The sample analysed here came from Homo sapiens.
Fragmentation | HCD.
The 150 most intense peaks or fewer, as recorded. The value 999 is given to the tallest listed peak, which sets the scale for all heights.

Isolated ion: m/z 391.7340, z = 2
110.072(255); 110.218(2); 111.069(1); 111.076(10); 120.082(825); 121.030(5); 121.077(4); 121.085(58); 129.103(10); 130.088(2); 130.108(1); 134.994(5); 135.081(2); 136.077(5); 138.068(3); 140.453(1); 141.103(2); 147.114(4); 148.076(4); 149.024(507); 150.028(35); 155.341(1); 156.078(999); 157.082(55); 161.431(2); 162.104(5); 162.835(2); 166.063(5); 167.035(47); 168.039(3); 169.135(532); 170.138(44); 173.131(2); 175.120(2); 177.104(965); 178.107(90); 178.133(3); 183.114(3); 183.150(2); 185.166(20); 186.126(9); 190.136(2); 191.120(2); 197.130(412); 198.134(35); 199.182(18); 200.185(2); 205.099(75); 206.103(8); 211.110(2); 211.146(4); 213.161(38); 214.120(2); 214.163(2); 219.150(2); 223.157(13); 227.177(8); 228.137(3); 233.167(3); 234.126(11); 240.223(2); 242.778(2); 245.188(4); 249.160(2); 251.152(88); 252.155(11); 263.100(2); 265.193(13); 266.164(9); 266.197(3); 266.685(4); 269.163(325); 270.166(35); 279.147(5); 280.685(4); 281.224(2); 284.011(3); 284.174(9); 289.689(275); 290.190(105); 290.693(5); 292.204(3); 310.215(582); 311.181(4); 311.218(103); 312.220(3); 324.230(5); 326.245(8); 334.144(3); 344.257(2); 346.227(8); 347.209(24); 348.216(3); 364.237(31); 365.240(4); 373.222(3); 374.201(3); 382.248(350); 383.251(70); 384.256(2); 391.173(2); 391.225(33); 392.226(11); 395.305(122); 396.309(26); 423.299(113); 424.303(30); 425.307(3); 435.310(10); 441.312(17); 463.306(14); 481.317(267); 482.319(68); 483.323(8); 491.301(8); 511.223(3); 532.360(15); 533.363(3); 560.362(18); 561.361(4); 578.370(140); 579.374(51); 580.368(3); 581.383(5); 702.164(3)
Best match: GFPVLLH
Certainty: confident
Alternatives: n/a
Mods: none | Molecular formula: C39H59N9O8 | Monoisotopic mass: 781.4487 Da | Mass error: +6.1 ppm | Explained intensity: 86% | Protein: HBS1-like protein (HBS1L, Q9Y450) | Taxon: Homo sapiens | Precursor neutral mass: 781.453 Da | Residues whose order the peaks leave open: G1-F2
Explained peaks: 110.072 [imm. H] | 111.076 [imm. H 13C] | 120.082 [imm. F] | 121.085 [imm. F 13C] | 138.068 [y(1)-H2O+] | 156.078 [y(1)+] | 157.082 [y(1)+ 13C] | 169.135 [internal-PV-CO] | 170.138 [internal-PV-CO 13C] | 177.104 [a(2)+] | 178.107 [a(2)+ 13C] | 185.166 [internal-VL-CO] | 197.130 [internal-PV] | 198.134 [internal-PV 13C] | 199.182 [internal-LL-CO] | 200.185 [internal-LL-CO 13C] | 205.099 [b(2)+] | 206.103 [b(2)+ 13C] | 213.161 [internal-VL] | 214.163 [internal-VL 13C] | 227.177 [internal-LL] | 251.152 [y(2)-H2O+] | 252.155 [y(2)-H2O+ 13C] | 269.163 [y(2)+] | 270.166 [y(2)+ 13C] | 289.689 [y(5)++] | 290.190 [y(5)++ 13C] | 290.693 [y(5)++ 13C2] | 310.215 [internal-PVL] | 311.218 [internal-PVL 13C] | 312.220 [internal-PVL 13C2] | 326.245 [internal-VLL] | 364.237 [y(3)-H2O+] | 365.240 [y(3)-H2O+ 13C] | 382.248 [y(3)+] | 383.251 [y(3)+ 13C] | 384.256 [y(3)+ 13C2] | 423.299 [internal-PVLL] | 424.303 [internal-PVLL 13C] | 425.307 [internal-PVLL 13C2] | 463.306 [y(4)-H2O+] | 481.317 [y(4)+] | 482.319 [y(4)+ 13C] | 483.323 [y(4)+ 13C2] | 578.370 [y(5)+] | 579.374 [y(5)+ 13C]